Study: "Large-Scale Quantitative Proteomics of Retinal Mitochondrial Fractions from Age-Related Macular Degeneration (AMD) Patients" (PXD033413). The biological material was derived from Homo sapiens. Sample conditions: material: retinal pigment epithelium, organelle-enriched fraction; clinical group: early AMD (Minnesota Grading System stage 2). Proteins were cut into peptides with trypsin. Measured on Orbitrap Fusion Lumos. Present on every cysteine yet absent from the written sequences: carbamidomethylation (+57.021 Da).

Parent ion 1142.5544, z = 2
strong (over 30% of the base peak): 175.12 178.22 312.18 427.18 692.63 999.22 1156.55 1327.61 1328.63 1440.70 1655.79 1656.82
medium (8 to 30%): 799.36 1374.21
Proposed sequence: DLESLASQLTADLQEVSGDHR, 90%
Formula: C94H154N28O38; Theoretical neutral mass: 2283.0979 Da; Intensity explained: 55%; Source protein: Retinol-binding protein 3 (RBP3, P10745); Taxon: Homo sapiens; Neutral mass: 2283.094 Da; Termini: one end was not made by the enzyme
Assigned peaks: y1 175.12; y2 312.18; y7 799.36; y12 1327.61; y13 1440.70; y15 1655.79; b4-18 427.18